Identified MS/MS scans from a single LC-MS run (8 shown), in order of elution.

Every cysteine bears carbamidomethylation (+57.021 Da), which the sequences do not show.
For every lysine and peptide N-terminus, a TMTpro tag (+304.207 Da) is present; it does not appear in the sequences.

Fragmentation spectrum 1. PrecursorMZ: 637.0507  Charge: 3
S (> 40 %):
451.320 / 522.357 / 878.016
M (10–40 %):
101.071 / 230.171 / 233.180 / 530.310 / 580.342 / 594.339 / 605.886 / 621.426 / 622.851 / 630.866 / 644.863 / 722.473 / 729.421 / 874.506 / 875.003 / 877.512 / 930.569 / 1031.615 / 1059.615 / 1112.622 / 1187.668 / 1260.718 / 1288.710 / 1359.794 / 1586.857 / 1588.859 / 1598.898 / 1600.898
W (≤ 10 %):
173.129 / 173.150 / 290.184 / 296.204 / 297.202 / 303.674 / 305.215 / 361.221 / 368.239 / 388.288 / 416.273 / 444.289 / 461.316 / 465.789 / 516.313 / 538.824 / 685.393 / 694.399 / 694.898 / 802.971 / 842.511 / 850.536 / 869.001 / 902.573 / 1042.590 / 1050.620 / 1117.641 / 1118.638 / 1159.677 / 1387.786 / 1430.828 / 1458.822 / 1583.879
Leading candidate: RPSTIAEQTVAK
Conf.: firm
Close rivals: none in contention
Precursor error: +0.7 ppm; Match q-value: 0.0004; From protein: Serine/threonine-protein kinase SIK2 (SIK2, Q9H0K1)
Identified fragments: 101.071 = Imm-Q, 305.215 = tag ion, 451.320 = y1, 461.316 = b1, 465.789 = b6++, 522.357 = y2, 530.310 = b7++, 594.339 = b8++, 621.426 = y3, 644.863 = b9++, 685.393 = b10-H2O++, 694.399 = b10++, 694.898 = b10++ M+1, 722.473 = y4, 729.421 = b4-NH3, 842.511 = b5-NH3, 850.536 = y5, 902.573 = a6, 930.569 = b6, 1031.615 = a7, 1042.590 = b7-NH3, 1050.620 = y7, 1059.615 = b7, 1159.677 = a8, 1187.668 = b8, 1260.718 = a9, 1288.710 = b9, 1359.794 = a10, 1387.786 = b10, 1430.828 = y11-H2O, 1458.822 = b11

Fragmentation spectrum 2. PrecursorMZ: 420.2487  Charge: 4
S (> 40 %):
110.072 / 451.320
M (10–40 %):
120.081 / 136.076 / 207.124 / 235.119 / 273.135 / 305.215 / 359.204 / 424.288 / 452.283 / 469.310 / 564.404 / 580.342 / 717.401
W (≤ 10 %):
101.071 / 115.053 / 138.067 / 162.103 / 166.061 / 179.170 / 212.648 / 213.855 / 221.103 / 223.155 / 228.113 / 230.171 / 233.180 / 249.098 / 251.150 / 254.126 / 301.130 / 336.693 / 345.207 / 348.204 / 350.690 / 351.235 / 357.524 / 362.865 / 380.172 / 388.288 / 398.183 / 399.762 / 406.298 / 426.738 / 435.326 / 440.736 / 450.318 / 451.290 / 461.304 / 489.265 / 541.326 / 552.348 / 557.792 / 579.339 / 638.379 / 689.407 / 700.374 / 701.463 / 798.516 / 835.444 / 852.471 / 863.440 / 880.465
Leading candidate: FQHYPHIK
Conf.: firm
Close rivals: none in contention
Precursor error: +0.5 ppm; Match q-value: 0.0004; From protein: DDB1- and CUL4-associated factor 13 (DCAF13, Q9NV06)
Identified fragments: 101.071 = Imm-Q, 110.072 = Imm-H, 120.081 = Imm-F, 136.076 = Imm-Y, 207.124 = int. PH-CO, 223.155 = int. HI-CO, 235.119 = int. PH, 251.150 = int. HI, 273.135 = int. HY-CO, 301.130 = int. HY, 305.215 = tag ion, 348.204 = int. PHI, 350.690 = b3-NH3++, 351.235 = y3++, 359.204 = b3++, 398.183 = int. HYP, 399.762 = y4++, 424.288 = a1, 440.736 = b4++, 451.320 = y1, 452.283 = b1, 489.265 = b5++, 552.348 = a2, 557.792 = b6++, 564.404 = y2, 580.342 = b2, 689.407 = a3, 700.374 = b3-NH3, 701.463 = y3, 717.401 = b3, 798.516 = y4, 852.471 = a4, 863.440 = b4-NH3, 880.465 = b4

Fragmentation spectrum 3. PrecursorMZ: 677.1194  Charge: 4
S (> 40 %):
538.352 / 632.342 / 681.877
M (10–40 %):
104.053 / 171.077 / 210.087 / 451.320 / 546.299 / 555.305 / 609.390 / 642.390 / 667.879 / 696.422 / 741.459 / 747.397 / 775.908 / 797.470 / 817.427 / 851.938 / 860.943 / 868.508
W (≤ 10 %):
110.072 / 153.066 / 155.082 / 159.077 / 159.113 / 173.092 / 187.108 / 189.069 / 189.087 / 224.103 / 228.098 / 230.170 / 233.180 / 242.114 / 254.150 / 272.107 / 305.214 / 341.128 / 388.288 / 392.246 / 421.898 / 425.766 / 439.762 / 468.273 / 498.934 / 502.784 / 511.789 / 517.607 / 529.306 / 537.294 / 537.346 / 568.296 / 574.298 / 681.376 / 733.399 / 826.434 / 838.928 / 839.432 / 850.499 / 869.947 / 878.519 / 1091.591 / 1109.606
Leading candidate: SHLVHGSSPGVMGTSVATSASK
Conf.: firm
Close rivals: none in contention
Precursor error: +0.8 ppm; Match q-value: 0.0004; From protein: Nuclear pore complex protein Nup214 (NUP214, P35658)
Identified fragments: 104.053 = Imm-M, 110.072 = Imm-H, 155.082 = int. PG, 159.077 = int. GT, 159.113 = int. SV-CO, 171.077 = int. TS-H2O, 173.092 = int. AT, 187.108 = int. SV, 189.069 = int. MG, 189.087 = int. TS, 224.103 = int. SPG-H2O, 242.114 = int. SPG, 254.150 = int. PGV, 305.214 = tag ion, 392.246 = b1, 421.898 = b10+++, 439.762 = b5++, 451.320 = y1, 468.273 = b6++, 502.784 = b7-H2O++, 511.789 = b7++, 517.607 = b13+++, 529.306 = b2, 538.352 = y2, 546.299 = b8-H2O++, 555.305 = b8++, 609.390 = y3, 632.342 = b10++, 642.390 = b3, 681.877 = b11++, 696.422 = y4, 741.459 = b4, 747.397 = b12++, 775.908 = b13++, 797.470 = y5, 817.427 = b14-H2O++, 826.434 = b14++, 850.499 = y6-H2O, 860.943 = b15-H2O++, 868.508 = y6, 869.947 = b15++, 878.519 = b5, 1091.591 = b8-H2O, 1109.606 = b8

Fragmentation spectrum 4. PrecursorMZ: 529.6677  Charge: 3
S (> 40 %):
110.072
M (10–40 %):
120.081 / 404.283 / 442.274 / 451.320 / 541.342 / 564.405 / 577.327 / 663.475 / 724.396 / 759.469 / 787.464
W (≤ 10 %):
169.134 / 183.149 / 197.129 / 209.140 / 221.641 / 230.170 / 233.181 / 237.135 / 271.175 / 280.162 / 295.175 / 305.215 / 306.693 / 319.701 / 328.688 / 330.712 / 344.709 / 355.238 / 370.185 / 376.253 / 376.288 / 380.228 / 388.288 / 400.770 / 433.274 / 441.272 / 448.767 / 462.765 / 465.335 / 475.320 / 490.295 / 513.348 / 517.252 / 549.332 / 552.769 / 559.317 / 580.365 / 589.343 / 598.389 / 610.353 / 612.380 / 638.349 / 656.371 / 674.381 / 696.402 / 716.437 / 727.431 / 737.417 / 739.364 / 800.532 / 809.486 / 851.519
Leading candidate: QGSPIHVLK
Conf.: firm
Close rivals: none in contention
Precursor error: +0.7 ppm; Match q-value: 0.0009; From protein: Angio-associated migratory cell protein (AAMP, Q13685)
Identified fragments: 110.072 = Imm-H, 209.140 = int. HV-CO, 237.135 = int. HV, 305.215 = tag ion, 400.770 = y4++, 433.274 = b1, 451.320 = y1, 462.765 = b6++, 490.295 = b2, 549.332 = a3, 559.317 = b3-H2O, 564.405 = y2, 577.327 = b3, 656.371 = b4-H2O, 663.475 = y3, 674.381 = b4, 759.469 = a5, 787.464 = b5, 800.532 = y4

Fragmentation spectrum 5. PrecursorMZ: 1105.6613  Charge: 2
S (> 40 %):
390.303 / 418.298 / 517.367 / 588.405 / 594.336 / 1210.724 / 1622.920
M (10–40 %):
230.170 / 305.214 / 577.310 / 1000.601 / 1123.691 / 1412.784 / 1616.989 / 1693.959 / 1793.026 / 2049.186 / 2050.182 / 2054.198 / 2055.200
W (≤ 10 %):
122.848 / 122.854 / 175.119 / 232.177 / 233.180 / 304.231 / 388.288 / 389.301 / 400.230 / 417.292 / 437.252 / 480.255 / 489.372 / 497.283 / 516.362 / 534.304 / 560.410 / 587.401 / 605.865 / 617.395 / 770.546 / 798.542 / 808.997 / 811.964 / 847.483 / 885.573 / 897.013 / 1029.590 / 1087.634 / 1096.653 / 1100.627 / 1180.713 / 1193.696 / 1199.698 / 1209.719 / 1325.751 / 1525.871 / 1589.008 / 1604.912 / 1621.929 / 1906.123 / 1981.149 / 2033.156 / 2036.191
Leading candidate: IVAPISDSPKPPPQR
Conf.: firm
Close rivals: none in contention
Precursor error: +0.0 ppm; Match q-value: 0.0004; From protein: 6-phosphogluconolactonase (PGLS, O95336)
Identified fragments: 175.119 = y1, 305.214 = tag ion, 390.303 = a1, 400.230 = y3, 418.298 = b1, 480.255 = y4-NH3, 489.372 = a2, 497.283 = y4, 517.367 = b2, 560.410 = a3, 577.310 = y5-NH3, 588.405 = b3, 594.336 = y5, 605.865 = y8++, 617.395 = int. SPK, 770.546 = a5, 798.542 = b5, 808.997 = b10++, 811.964 = y12++, 847.483 = y13++, 885.573 = b6, 897.013 = y14++, 1000.601 = b7, 1087.634 = b8, 1096.653 = precursor-H2O++, 1123.691 = y7, 1193.696 = y8-NH3, 1210.724 = y8, 1325.751 = y9, 1412.784 = y10, 1525.871 = y11, 1604.912 = y12-H2O, 1616.989 = b10, 1622.920 = y12, 1693.959 = y13, 1793.026 = y14, 2036.191 = b14

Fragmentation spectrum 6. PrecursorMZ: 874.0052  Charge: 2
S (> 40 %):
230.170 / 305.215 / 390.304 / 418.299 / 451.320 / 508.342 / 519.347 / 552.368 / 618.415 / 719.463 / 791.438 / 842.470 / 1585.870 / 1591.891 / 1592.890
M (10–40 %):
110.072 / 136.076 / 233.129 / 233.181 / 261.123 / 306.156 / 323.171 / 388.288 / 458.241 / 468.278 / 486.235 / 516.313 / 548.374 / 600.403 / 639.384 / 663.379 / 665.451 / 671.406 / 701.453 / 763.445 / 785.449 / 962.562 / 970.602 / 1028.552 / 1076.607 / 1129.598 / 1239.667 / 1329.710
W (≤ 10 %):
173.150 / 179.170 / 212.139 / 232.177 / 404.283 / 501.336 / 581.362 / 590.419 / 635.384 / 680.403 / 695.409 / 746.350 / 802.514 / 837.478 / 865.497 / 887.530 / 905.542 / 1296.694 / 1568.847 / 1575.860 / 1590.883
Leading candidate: ITVTWGNYGK
Conf.: firm
Close rivals: none in contention
Precursor error: -0.2 ppm; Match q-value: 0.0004; From protein: E3 SUMO-protein ligase PIAS4 (PIAS4, Q8N2W9)
Identified fragments: 136.076 = Imm-Y, 305.215 = tag ion, 390.304 = a1, 418.299 = b1, 451.320 = y1, 501.336 = b2-H2O, 508.342 = y2, 519.347 = b2, 590.419 = a3, 600.403 = b3-H2O, 618.415 = b3, 671.406 = y3, 701.453 = b4-H2O, 719.463 = b4, 785.449 = y4, 842.470 = y5, 865.497 = precursor-NH3++, 887.530 = b5-H2O, 905.542 = b5, 962.562 = b6, 1028.552 = y6, 1076.607 = b7, 1129.598 = y7, 1239.667 = b8, 1296.694 = b9, 1329.710 = y9

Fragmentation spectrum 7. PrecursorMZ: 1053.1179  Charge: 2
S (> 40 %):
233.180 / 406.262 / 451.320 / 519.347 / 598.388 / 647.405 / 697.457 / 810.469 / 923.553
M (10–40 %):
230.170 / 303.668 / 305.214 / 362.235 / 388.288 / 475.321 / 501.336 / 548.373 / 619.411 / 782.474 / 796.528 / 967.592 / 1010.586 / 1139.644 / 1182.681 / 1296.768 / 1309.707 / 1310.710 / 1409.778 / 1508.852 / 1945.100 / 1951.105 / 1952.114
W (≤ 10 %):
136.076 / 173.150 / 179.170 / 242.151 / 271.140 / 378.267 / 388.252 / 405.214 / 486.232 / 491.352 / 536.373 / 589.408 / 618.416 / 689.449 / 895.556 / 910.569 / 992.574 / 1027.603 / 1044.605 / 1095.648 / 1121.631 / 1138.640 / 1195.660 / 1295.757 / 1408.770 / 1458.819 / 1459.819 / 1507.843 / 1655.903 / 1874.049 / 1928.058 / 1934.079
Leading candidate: TLQYLSQGNVVFK
Conf.: firm
Close rivals: none in contention
Precursor error: +1.7 ppm; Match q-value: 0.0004; From protein: Small ribosomal subunit protein mS25 (MRPS25, P82663)
Identified fragments: 136.076 = Imm-Y, 242.151 = int. LQ, 271.140 = int. GNV, 305.214 = tag ion, 378.267 = a1, 405.214 = int. LQY, 406.262 = b1, 451.320 = y1, 491.352 = a2, 501.336 = b2-H2O, 519.347 = b2, 598.388 = y2, 619.411 = a3, 647.405 = b3, 697.457 = y3, 782.474 = a4, 796.528 = y4, 810.469 = b4, 895.556 = a5, 910.569 = y5, 923.553 = b5, 967.592 = y6, 992.574 = b6-H2O, 1010.586 = b6, 1044.605 = precursor-NH3++, 1095.648 = y7, 1138.640 = b7, 1139.644 = b7 M+1, 1182.681 = y8, 1195.660 = b8, 1295.757 = y9, 1309.707 = b9, 1310.710 = b9 M+1, 1408.770 = b10, 1458.819 = y10, 1459.819 = y10 M+1, 1507.843 = b11, 1508.852 = b11 M+1

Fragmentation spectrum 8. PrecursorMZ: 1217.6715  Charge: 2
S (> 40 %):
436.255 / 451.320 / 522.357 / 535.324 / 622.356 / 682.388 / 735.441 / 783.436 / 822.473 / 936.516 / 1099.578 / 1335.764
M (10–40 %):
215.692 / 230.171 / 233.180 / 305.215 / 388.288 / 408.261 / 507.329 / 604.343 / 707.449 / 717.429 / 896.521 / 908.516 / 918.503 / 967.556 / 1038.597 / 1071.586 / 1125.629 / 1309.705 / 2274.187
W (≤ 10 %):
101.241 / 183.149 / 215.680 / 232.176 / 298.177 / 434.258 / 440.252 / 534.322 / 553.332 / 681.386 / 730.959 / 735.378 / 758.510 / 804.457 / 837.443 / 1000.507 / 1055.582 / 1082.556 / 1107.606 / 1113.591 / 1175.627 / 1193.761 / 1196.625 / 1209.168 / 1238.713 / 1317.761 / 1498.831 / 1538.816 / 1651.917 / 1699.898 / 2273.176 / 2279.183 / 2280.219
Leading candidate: MVSISNYPLSAALTCAK
Conf.: firm
Close rivals: none in contention
Precursor error: +1.1 ppm; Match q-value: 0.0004; From protein: Ribosomal RNA small subunit methyltransferase NEP1 (EMG1, Q92979)
Identified fragments: 298.177 = int. PLS, 305.215 = tag ion, 408.261 = a1, 436.255 = b1, 440.252 = int. PLSAA, 451.320 = y1, 507.329 = a2, 522.357 = y2, 535.324 = b2, 553.332 = int. PLSAAL, 604.343 = b3-H2O, 622.356 = b3, 682.388 = y3, 707.449 = a4, 717.429 = b4-H2O, 735.441 = b4, 783.436 = y4, 804.457 = b5-H2O, 822.473 = b5, 896.521 = y5, 908.516 = a6, 918.503 = b6-H2O, 936.516 = b6, 967.556 = y6, 1038.597 = y7, 1071.586 = a7, 1082.556 = b7-NH3, 1099.578 = b7, 1107.606 = y8-H2O, 1125.629 = y8, 1196.625 = b8, 1209.168 = precursor-NH3++, 1238.713 = y9, 1309.705 = b9, 1317.761 = y10-H2O, 1335.764 = y10, 1498.831 = y11, 1538.816 = b12, 1651.917 = b13, 1699.898 = y13

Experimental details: organism=Homo sapiens. Recorded for this sample: material: cells; health: childhood B cell precursor acute lymphoblastic leukemia; extract: soluble protein after heat treatment; fraction: 56. Proteins were proteolysed with trypsin. Which instrument and fragmentation? Q Exactive HF and HCD.